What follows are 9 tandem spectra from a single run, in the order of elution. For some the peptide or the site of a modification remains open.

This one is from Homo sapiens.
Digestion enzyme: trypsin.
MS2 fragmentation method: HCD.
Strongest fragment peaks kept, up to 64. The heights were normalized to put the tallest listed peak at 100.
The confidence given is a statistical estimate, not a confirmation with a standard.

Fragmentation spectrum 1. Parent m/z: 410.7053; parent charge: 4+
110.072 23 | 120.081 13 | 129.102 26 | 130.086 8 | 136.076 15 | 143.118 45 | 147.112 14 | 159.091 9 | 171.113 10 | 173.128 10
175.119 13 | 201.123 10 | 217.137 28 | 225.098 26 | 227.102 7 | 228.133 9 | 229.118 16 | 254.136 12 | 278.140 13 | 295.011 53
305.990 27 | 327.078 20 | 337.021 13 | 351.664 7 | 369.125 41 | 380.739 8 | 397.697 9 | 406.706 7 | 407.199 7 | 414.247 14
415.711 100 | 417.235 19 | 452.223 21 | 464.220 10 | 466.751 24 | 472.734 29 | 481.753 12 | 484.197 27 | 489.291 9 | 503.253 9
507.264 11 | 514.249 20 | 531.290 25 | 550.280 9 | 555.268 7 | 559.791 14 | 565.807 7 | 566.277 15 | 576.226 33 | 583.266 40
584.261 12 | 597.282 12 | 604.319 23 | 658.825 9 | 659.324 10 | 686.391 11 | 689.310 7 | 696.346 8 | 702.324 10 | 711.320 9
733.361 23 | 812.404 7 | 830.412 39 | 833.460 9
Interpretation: VSHAGMINPEDRWK [very high]
Protein: Protein jagged-2 (JAG2, Q9Y219) | Protein positions: 166-179 | Measured neutral mass: 1638.792 Da | Order not fixed by the main ion series: S2-H3, A4-G5, R12-W13
Fragment matches:
110.072 23 = imm H | 120.081 13 = ? | 129.102 26 = y1-18 | 130.086 8 = y1-17 | 136.076 15 = ? | 143.118 45 = ? | 147.112 14 = y1 | 159.091 9 = imm W | 171.113 10 = ? | 173.128 10 = ?
175.119 13 = ? | 201.123 10 = ? | 217.137 28 = ? | 225.098 26 = ? | 227.102 7 = ? | 228.133 9 = ? | 229.118 16 = ? | 254.136 12 = ? | 278.140 13 = ? | 295.011 53 = ?
305.990 27 = ? | 327.078 20 = ? | 337.021 13 = ? | 351.664 7 = ? | 369.125 41 = ? | 380.739 8 = ? | 397.697 9 = ? | 406.706 7 = y6-18^2 | 407.199 7 = y6-17^2 | 414.247 14 = ?
415.711 100 = y6^2 | 417.235 19 = ? | 452.223 21 = b5 | 464.220 10 = y7-17^2 | 466.751 24 = ? | 472.734 29 = y7^2 | 481.753 12 = ? | 484.197 27 = ? | 489.291 9 = y3 | 503.253 9 = ?
507.264 11 = ? | 514.249 20 = y13^3 | 531.290 25 = ? | 550.280 9 = ? | 555.268 7 = a6 | 559.791 14 = ? | 565.807 7 = ? | 566.277 15 = ? | 576.226 33 = ? | 583.266 40 = b6
584.261 12 = ? | 597.282 12 = ? | 604.319 23 = y4 | 658.825 9 = y11^2 | 659.324 10 = y11^2 13C | 686.391 11 = ? | 689.310 7 = ? | 696.346 8 = b7 | 702.324 10 = ? | 711.320 9 = ?
733.361 23 = y5 | 812.404 7 = y6-18 | 830.412 39 = y6 | 833.460 9 = ?

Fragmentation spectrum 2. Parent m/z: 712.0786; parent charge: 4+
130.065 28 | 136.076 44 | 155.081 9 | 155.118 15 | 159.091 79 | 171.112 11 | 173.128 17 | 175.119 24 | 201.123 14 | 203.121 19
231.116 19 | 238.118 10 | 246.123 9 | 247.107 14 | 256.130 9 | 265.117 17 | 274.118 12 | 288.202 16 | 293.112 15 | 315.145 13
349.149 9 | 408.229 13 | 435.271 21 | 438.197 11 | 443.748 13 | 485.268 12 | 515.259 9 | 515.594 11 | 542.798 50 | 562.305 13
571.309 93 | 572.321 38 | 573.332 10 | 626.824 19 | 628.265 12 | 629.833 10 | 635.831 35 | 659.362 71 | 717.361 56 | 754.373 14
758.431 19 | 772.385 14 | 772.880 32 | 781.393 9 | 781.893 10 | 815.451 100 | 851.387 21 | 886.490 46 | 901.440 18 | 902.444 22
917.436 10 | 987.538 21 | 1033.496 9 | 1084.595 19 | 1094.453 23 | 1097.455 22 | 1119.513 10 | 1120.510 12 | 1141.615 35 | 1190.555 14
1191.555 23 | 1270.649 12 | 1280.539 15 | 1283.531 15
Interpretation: ISSDRYEC[Carbamidomethyl]SWQYEGPTAGVSHFLR [very high]
Protein: Interleukin-12 receptor subunit beta-1 (IL12RB1, P42701) | Protein positions: 55-78 | Measured neutral mass: 2844.285 Da | Order not fixed by the main ion series: I1-S2, S3-E7, C8-W10, S20-H21
Fragment matches:
130.065 28 = ? | 136.076 44 = imm Y | 155.081 9 = int(GP) | 155.118 15 = ? | 159.091 79 = imm W | 171.112 11 = ? | 173.128 17 = a2 | 175.119 24 = y1 | 201.123 14 = b2 | 203.121 19 = ?
231.116 19 = ? | 238.118 10 = int(GPT-18) | 246.123 9 = int(SW-28) | 247.107 14 = ? | 256.130 9 = int(GPT) | 265.117 17 = int(YE-28) | 274.118 12 = int(SW) | 288.202 16 = y2 | 293.112 15 = int(YE) | 315.145 13 = int(WQ)
349.149 9 = ? | 408.229 13 = y7^2 | 435.271 21 = y3 | 438.197 11 = ? | 443.748 13 = y8^2 | 485.268 12 = y9-18^2 | 515.259 9 = ? | 515.594 11 = ? | 542.798 50 = y10^2 | 562.305 13 = y11-18^2
571.309 93 = y11^2 | 572.321 38 = ? | 573.332 10 = ? | 626.824 19 = y12-18^2 | 628.265 12 = ? | 629.833 10 = ? | 635.831 35 = y12^2 | 659.362 71 = y5 | 717.361 56 = y13^2 | 754.373 14 = ?
758.431 19 = y6 | 772.385 14 = y14-18^2 | 772.880 32 = y14-17^2 | 781.393 9 = y14^2 | 781.893 10 = y14^2 13C | 815.451 100 = y7 | 851.387 21 = b7 | 886.490 46 = y8 | 901.440 18 = ? | 902.444 22 = ?
917.436 10 = ? | 987.538 21 = y9 | 1033.496 9 = ? | 1084.595 19 = y10 | 1094.453 23 = ? | 1097.455 22 = ? | 1119.513 10 = ? | 1120.510 12 = ? | 1141.615 35 = y11 | 1190.555 14 = ?
1191.555 23 = ? | 1270.649 12 = y12 | 1280.539 15 = ? | 1283.531 15 = ?

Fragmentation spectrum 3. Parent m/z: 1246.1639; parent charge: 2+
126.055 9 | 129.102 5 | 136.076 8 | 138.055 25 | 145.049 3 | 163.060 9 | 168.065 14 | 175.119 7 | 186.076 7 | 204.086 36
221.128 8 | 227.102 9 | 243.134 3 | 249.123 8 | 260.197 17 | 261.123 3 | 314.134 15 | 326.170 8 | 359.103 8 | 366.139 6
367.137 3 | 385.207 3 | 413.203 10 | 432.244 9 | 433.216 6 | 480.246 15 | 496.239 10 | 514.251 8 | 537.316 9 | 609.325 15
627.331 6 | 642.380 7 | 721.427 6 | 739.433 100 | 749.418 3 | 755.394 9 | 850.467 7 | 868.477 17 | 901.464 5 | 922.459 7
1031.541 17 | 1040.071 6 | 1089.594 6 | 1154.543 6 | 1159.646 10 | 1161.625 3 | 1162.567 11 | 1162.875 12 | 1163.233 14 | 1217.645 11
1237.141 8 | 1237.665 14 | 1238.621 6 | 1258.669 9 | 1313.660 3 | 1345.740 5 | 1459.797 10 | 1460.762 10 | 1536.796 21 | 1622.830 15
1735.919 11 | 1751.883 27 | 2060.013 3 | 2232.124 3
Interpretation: SPEVTLQLYNSVKYEPPLGDIK picked at isotope +1 [high]
Protein: Interleukin-12 receptor subunit beta-1 (IL12RB1, P42701) | Protein positions: 126-147 | Measured neutral mass: 2490.313 Da (M+1 peak) | Order not fixed by the main ion series: S1-E3, S11-Y14, P17-L18, G19-D20, I21-K22
Fragment matches:
126.055 9 = ? | 129.102 5 = y1-18 | 136.076 8 = imm Y | 138.055 25 = ? | 145.049 3 = ? | 163.060 9 = ? | 168.065 14 = ? | 175.119 7 = ? | 186.076 7 = ? | 204.086 36 = ?
221.128 8 = ? | 227.102 9 = int(PE) | 243.134 3 = ? | 249.123 8 = ? | 260.197 17 = y2 | 261.123 3 = ? | 314.134 15 = b3 | 326.170 8 = int(PEV) | 359.103 8 = ? | 366.139 6 = ?
367.137 3 = ? | 385.207 3 = a4 | 413.203 10 = b4 | 432.244 9 = y4 | 433.216 6 = ? | 480.246 15 = int(PPLGD) | 496.239 10 = b5-18 | 514.251 8 = b5 | 537.316 9 = ? | 609.325 15 = b6-18
627.331 6 = b6 | 642.380 7 = y6 | 721.427 6 = y7-18 | 739.433 100 = y7 | 749.418 3 = ? | 755.394 9 = b7 | 850.467 7 = b8-18 | 868.477 17 = b8 | 901.464 5 = ? | 922.459 7 = ?
1031.541 17 = b9 | 1040.071 6 = ? | 1089.594 6 = ? | 1154.543 6 = ? | 1159.646 10 = ? | 1161.625 3 = ? | 1162.567 11 = ? | 1162.875 12 = ? | 1163.233 14 = ? | 1217.645 11 = ?
1237.141 8 = parent-17^2 | 1237.665 14 = ? | 1238.621 6 = ? | 1258.669 9 = ? | 1313.660 3 = b12-18 | 1345.740 5 = y12 | 1459.797 10 = ? | 1460.762 10 = ? | 1536.796 21 = ? | 1622.830 15 = b14
1735.919 11 = y15 | 1751.883 27 = b15 | 2060.013 3 = ? | 2232.124 3 = ?

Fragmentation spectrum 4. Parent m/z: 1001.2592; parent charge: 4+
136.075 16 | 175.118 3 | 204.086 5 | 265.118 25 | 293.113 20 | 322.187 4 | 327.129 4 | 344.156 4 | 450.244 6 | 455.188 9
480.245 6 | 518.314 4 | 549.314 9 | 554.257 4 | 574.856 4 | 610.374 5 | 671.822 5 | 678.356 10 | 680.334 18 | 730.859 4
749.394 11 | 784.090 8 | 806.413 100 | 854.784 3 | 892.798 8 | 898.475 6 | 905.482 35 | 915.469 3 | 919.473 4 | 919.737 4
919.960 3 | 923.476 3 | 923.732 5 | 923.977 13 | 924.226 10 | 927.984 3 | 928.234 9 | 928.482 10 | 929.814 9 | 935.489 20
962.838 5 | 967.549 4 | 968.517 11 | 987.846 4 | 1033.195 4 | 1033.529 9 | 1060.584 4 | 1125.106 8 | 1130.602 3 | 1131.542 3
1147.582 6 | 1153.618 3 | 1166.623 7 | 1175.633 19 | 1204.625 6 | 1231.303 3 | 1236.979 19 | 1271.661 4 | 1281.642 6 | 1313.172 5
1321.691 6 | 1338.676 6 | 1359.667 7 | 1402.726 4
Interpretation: YEPPLGDIKVSKLAGQLRMEWETPDNQVGAEVQFR picked at isotope +1 [high]
Protein: Interleukin-12 receptor subunit beta-1 (IL12RB1, P42701) | Protein positions: 139-173 | Measured neutral mass: 4001.008 Da (M+1 peak) | Order not fixed by the main ion series: Y1-E2, P4-E22, P24-D25, N26-Q27
Fragment matches:
136.075 16 = imm Y | 175.118 3 = y1 | 204.086 5 = ? | 265.118 25 = a2 | 293.113 20 = b2 | 322.187 4 = y2 | 327.129 4 = int(PDN) | 344.156 4 = ? | 450.244 6 = y3 | 455.188 9 = int(PDNQ)
480.245 6 = int(PPLGD) | 518.314 4 = ? | 549.314 9 = y4 | 554.257 4 = int(PDNQV) | 574.856 4 = ? | 610.374 5 = ? | 671.822 5 = y12-17^2 | 678.356 10 = y5 | 680.334 18 = y12^2 | 730.859 4 = y13^2
749.394 11 = y6 | 784.090 8 = ? | 806.413 100 = y7 | 854.784 3 = ? | 892.798 8 = ? | 898.475 6 = ? | 905.482 35 = y8 | 915.469 3 = ? | 919.473 4 = ? | 919.737 4 = ?
919.960 3 = ? | 923.476 3 = ? | 923.732 5 = ? | 923.977 13 = ? | 924.226 10 = ? | 927.984 3 = y33^4 | 928.234 9 = y33^4 13C | 928.482 10 = y33^4 13C2 | 929.814 9 = ? | 935.489 20 = ?
962.838 5 = ? | 967.549 4 = ? | 968.517 11 = ? | 987.846 4 = ? | 1033.195 4 = ? | 1033.529 9 = ? | 1060.584 4 = ? | 1125.106 8 = ? | 1130.602 3 = ? | 1131.542 3 = ?
1147.582 6 = y10 | 1153.618 3 = ? | 1166.623 7 = ? | 1175.633 19 = ? | 1204.625 6 = y32^3 | 1231.303 3 = ? | 1236.979 19 = y33^3 | 1271.661 4 = ? | 1281.642 6 = ? | 1313.172 5 = b23-17^2
1321.691 6 = b23^2 | 1338.676 6 = ? | 1359.667 7 = y12 | 1402.726 4 = ?

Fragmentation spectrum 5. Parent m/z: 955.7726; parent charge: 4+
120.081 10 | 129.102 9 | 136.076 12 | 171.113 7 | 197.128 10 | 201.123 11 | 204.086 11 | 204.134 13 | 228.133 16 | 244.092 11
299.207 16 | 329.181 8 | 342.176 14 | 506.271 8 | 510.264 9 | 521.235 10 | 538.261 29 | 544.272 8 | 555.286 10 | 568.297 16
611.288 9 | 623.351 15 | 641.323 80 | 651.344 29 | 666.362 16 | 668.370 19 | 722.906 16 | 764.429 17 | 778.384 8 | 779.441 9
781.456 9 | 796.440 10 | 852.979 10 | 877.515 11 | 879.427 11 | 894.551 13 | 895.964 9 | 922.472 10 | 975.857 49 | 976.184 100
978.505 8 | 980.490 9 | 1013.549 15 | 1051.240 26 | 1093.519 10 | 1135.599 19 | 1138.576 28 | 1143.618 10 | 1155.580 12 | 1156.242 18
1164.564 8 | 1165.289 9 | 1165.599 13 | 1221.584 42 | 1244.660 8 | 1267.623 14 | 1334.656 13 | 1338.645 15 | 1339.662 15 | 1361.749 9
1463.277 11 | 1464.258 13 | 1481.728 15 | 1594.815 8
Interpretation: LGGVNNILLPQGRPPVFQQPVIFLGADVTHPPAGDGK picked at isotope +1 [high]
Protein: Protein argonaute-2 (AGO2, Q9UKV8) | Protein positions: 571-607 | Measured neutral mass: 3819.061 Da (M+1 peak) | Order not fixed by the main ion series: L1-G2, V4-N6, P10-Q19, P20-V21, P32-D35, G36-K37
Fragment matches:
120.081 10 = imm F | 129.102 9 = y1-18 | 136.076 12 = ? | 171.113 7 = b2 | 197.128 10 = int(PV) | 201.123 11 = int(VT) | 204.086 11 = ? | 204.134 13 = y2 | 228.133 16 = b3 | 244.092 11 = int(GAD)
299.207 16 = ? | 329.181 8 = ? | 342.176 14 = int(NNI) | 506.271 8 = ? | 510.264 9 = ? | 521.235 10 = ? | 538.261 29 = b6-17 | 544.272 8 = y6 | 555.286 10 = b6 | 568.297 16 = ?
611.288 9 = y13^2 | 623.351 15 = ? | 641.323 80 = y7 | 651.344 29 = b7-17 | 666.362 16 = ? | 668.370 19 = b7 | 722.906 16 = ? | 764.429 17 = b8-17 | 778.384 8 = y8 | 779.441 9 = ?
781.456 9 = b8 | 796.440 10 = ? | 852.979 10 = ? | 877.515 11 = b9-17 | 879.427 11 = y9 | 894.551 13 = b9 | 895.964 9 = y18^2 | 922.472 10 = ? | 975.857 49 = y28^3 | 976.184 100 = y28^3 13C
978.505 8 = y10 | 980.490 9 = ? | 1013.549 15 = y29^3 | 1051.240 26 = y30^3 | 1093.519 10 = y11 | 1135.599 19 = ? | 1138.576 28 = y22-17^2 | 1143.618 10 = ? | 1155.580 12 = ? | 1156.242 18 = ?
1164.564 8 = y12 | 1165.289 9 = ? | 1165.599 13 = ? | 1221.584 42 = y13 | 1244.660 8 = ? | 1267.623 14 = ? | 1334.656 13 = y14 | 1338.645 15 = ? | 1339.662 15 = ? | 1361.749 9 = ?
1463.277 11 = y28^2 | 1464.258 13 = ? | 1481.728 15 = y15 | 1594.815 8 = y16

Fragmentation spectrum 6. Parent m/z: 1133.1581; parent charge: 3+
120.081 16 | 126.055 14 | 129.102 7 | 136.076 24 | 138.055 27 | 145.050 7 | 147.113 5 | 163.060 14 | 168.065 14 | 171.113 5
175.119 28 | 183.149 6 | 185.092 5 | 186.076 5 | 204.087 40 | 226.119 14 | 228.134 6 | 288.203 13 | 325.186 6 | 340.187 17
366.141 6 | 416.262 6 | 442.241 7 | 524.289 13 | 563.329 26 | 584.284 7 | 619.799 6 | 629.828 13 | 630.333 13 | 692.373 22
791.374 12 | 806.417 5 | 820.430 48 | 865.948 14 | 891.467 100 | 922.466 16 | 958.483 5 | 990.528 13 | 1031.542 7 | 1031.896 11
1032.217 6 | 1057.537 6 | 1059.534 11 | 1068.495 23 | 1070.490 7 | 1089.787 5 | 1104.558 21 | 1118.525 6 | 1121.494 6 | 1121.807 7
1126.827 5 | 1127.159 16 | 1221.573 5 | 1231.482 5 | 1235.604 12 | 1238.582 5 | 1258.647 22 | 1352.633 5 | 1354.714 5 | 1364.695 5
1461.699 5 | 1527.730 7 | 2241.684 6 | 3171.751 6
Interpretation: LGDC[Carbamidomethyl]GPQDDDTESC[Carbamidomethyl]LC[Carbamidomethyl]PLEMNVAQEFQLR [high]
Protein: Interleukin-12 receptor subunit beta-1 (IL12RB1, P42701) | Protein positions: 183-211 | Measured neutral mass: 3396.452 Da | Order not fixed by the main ion series: L1-G2, D3-N21
Fragment matches:
120.081 16 = imm F | 126.055 14 = ? | 129.102 7 = ? | 136.076 24 = ? | 138.055 27 = ? | 145.050 7 = ? | 147.113 5 = ? | 163.060 14 = ? | 168.065 14 = ? | 171.113 5 = b2
175.119 28 = y1 | 183.149 6 = ? | 185.092 5 = ? | 186.076 5 = ? | 204.087 40 = ? | 226.119 14 = ? | 228.134 6 = ? | 288.203 13 = y2 | 325.186 6 = ? | 340.187 17 = int(PLE)
366.141 6 = ? | 416.262 6 = y3 | 442.241 7 = ? | 524.289 13 = ? | 563.329 26 = y4 | 584.284 7 = ? | 619.799 6 = ? | 629.828 13 = ? | 630.333 13 = ? | 692.373 22 = y5
791.374 12 = ? | 806.417 5 = ? | 820.430 48 = y6 | 865.948 14 = ? | 891.467 100 = y7 | 922.466 16 = ? | 958.483 5 = ? | 990.528 13 = y8 | 1031.542 7 = ? | 1031.896 11 = ?
1032.217 6 = ? | 1057.537 6 = ? | 1059.534 11 = ? | 1068.495 23 = ? | 1070.490 7 = ? | 1089.787 5 = ? | 1104.558 21 = ? | 1118.525 6 = ? | 1121.494 6 = ? | 1121.807 7 = ?
1126.827 5 = ? | 1127.159 16 = parent-18^3 | 1221.573 5 = ? | 1231.482 5 = ? | 1235.604 12 = ? | 1238.582 5 = ? | 1258.647 22 = ? | 1352.633 5 = ? | 1354.714 5 = ? | 1364.695 5 = ?
1461.699 5 = ? | 1527.730 7 = ? | 2241.684 6 = ? | 3171.751 6 = ?

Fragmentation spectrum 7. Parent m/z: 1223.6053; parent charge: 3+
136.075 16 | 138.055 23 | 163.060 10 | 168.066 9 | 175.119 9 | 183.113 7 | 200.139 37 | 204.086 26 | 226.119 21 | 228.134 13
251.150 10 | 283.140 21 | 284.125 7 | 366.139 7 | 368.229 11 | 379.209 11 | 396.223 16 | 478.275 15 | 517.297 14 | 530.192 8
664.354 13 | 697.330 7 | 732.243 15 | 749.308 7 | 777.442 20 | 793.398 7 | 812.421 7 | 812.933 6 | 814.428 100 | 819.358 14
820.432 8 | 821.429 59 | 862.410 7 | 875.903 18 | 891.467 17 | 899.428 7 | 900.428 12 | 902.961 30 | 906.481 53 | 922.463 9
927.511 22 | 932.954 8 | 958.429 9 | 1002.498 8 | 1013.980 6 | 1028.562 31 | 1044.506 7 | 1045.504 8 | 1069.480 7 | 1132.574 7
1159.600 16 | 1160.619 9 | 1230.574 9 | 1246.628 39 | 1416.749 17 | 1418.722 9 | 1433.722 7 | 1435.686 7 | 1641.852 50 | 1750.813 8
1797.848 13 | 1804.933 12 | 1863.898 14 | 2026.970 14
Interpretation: LHQVWLEPEGMDSDLIYPQGLSMTLPAELQEK picked at isotope +1 [high]
Protein: 5-taurinomethyluridine-[tRNA] synthase subunit MTO1, mitochondrial (MTO1, Q9Y2Z2) | Protein positions: 329-360 | Measured neutral mass: 3667.794 Da (M+1 peak) | Order not fixed by the main ion series: L1-H2, P8-E9, G10-D12, S13-D14, P18-Q19, G20-L21, P26-E28, L29-K32
Fragment matches:
136.075 16 = imm Y | 138.055 23 = ? | 163.060 10 = ? | 168.066 9 = ? | 175.119 9 = ? | 183.113 7 = ? | 200.139 37 = int(QV-28) | 204.086 26 = ? | 226.119 21 = int(PQ) | 228.134 13 = int(QV)
251.150 10 = b2 | 283.140 21 = int(PQG) | 284.125 7 = int(PEG) | 366.139 7 = ? | 368.229 11 = ? | 379.209 11 = b3 | 396.223 16 = int(PQGL) | 478.275 15 = b4 | 517.297 14 = y4 | 530.192 8 = int(PEGMD)
664.354 13 = b5 | 697.330 7 = ? | 732.243 15 = ? | 749.308 7 = ? | 777.442 20 = b6 | 793.398 7 = ? | 812.421 7 = y15-18^2 | 812.933 6 = ? | 814.428 100 = y7 | 819.358 14 = b14^2
820.432 8 = ? | 821.429 59 = y15^2 | 862.410 7 = ? | 875.903 18 = b15^2 | 891.467 17 = ? | 899.428 7 = ? | 900.428 12 = ? | 902.961 30 = y16^2 | 906.481 53 = b7 | 922.463 9 = ?
927.511 22 = y8 | 932.954 8 = ? | 958.429 9 = ? | 1002.498 8 = ? | 1013.980 6 = b17^2 | 1028.562 31 = y9 | 1044.506 7 = ? | 1045.504 8 = ? | 1069.480 7 = ? | 1132.574 7 = b9
1159.600 16 = y10 | 1160.619 9 = ? | 1230.574 9 = ? | 1246.628 39 = y11 | 1416.749 17 = y13 | 1418.722 9 = ? | 1433.722 7 = ? | 1435.686 7 = b12 | 1641.852 50 = y15 | 1750.813 8 = b15
1797.848 13 = ? | 1804.933 12 = y16 | 1863.898 14 = b16 | 2026.970 14 = b17

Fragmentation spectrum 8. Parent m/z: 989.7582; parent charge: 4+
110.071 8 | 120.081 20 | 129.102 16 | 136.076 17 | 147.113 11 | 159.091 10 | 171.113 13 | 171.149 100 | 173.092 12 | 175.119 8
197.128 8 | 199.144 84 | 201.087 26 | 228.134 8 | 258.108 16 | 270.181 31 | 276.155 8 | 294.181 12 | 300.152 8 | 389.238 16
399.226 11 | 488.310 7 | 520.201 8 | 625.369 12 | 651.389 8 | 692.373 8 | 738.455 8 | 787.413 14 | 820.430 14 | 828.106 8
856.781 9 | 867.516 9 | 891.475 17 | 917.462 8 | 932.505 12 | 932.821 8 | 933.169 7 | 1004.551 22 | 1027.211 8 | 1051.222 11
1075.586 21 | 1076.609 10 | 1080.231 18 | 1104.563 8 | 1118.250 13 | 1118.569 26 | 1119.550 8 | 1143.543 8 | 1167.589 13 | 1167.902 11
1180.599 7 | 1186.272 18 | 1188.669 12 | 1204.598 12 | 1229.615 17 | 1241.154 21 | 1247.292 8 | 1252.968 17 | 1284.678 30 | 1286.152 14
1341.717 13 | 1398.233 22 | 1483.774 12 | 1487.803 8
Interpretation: VVAEGFDSANGINISPDDKYIYVADILAHEIHVLEK picked at isotope +1 [moderate]; VVAEGFDSAN[Deamidated]GINISPDDKYIYVADILAHEIHVLEK [very low]
Protein: Serum paraoxonase/arylesterase 2 (PON2, Q15165) | Protein positions: 214-249 | Measured neutral mass: 3955.004 Da (M+1 peak)
Fragment matches (first sequence):
110.071 8 = imm H | 120.081 20 = imm F | 129.102 16 = y1-18 | 136.076 17 = imm Y | 147.113 11 = y1 | 159.091 10 = ? | 171.113 13 = int(VA) | 171.149 100 = a2 | 173.092 12 = int(AE-28) | 175.119 8 = ?
197.128 8 = ? | 199.144 84 = b2 | 201.087 26 = int(AE) | 228.134 8 = int(IN) | 258.108 16 = int(AEG) | 270.181 31 = b3 | 276.155 8 = y2 | 294.181 12 = ? | 300.152 8 = int(VAE) | 389.238 16 = y3
399.226 11 = b4 | 488.310 7 = y4 | 520.201 8 = ? | 625.369 12 = y5 | 651.389 8 = y11^2 | 692.373 8 = ? | 738.455 8 = y6 | 787.413 14 = ? | 820.430 14 = ? | 828.106 8 = ?
856.781 9 = y22^3 | 867.516 9 = ? | 891.475 17 = ? | 917.462 8 = ? | 932.505 12 = y24^3 | 932.821 8 = ? | 933.169 7 = ? | 1004.551 22 = y8 | 1027.211 8 = y27^3 | 1051.222 11 = ?
1075.586 21 = y9 | 1076.609 10 = ? | 1080.231 18 = ? | 1104.563 8 = ? | 1118.250 13 = y30^3 | 1118.569 26 = ? | 1119.550 8 = ? | 1143.543 8 = b12-17 | 1167.589 13 = ? | 1167.902 11 = ?
1180.599 7 = ? | 1186.272 18 = y32^3 | 1188.669 12 = y10 | 1204.598 12 = ? | 1229.615 17 = ? | 1241.154 21 = y21^2 | 1247.292 8 = ? | 1252.968 17 = y34^3 | 1284.678 30 = y22^2 | 1286.152 14 = ?
1341.717 13 = ? | 1398.233 22 = y24^2 | 1483.774 12 = ? | 1487.803 8 = y13

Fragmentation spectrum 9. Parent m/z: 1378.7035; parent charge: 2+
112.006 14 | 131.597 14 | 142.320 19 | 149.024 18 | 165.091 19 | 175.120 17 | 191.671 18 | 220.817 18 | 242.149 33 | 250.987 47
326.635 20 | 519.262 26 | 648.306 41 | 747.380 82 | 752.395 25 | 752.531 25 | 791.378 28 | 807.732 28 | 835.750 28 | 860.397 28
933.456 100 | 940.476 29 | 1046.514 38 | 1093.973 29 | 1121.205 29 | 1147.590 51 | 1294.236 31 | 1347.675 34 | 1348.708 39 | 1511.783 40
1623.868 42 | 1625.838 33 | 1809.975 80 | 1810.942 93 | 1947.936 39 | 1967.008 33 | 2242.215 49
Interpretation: LQFSDQAGVSVLYTVTLWVESWAR picked at isotope +1 [moderate]; LQFSDQ[Deamidated]AGVSVLYTVTLWVESWAR [very low]
A deamidated peptide is hard to tell from a heavier isotope of the unmodified one.
Protein: Interleukin-12 receptor subunit beta-1 (IL12RB1, P42701) | Protein positions: 97-120 | Measured neutral mass: 2755.392 Da (M+1 peak)
Fragment matches (first sequence):
112.006 14 = ? | 131.597 14 = ? | 142.320 19 = ? | 149.024 18 = ? | 165.091 19 = ? | 175.120 17 = y1 | 191.671 18 = ? | 220.817 18 = ? | 242.149 33 = b2 | 250.987 47 = ?
326.635 20 = ? | 519.262 26 = y4 | 648.306 41 = y5 | 747.380 82 = y6 | 752.395 25 = ? | 752.531 25 = ? | 791.378 28 = ? | 807.732 28 = ? | 835.750 28 = ? | 860.397 28 = ?
933.456 100 = y7 | 940.476 29 = ? | 1046.514 38 = ? | 1093.973 29 = ? | 1121.205 29 = ? | 1147.590 51 = y9 | 1294.236 31 = ? | 1347.675 34 = ? | 1348.708 39 = ? | 1511.783 40 = ?
1623.868 42 = y13 | 1625.838 33 = ? | 1809.975 80 = y15 | 1810.942 93 = ? | 1947.936 39 = ? | 1967.008 33 = ? | 2242.215 49 = ?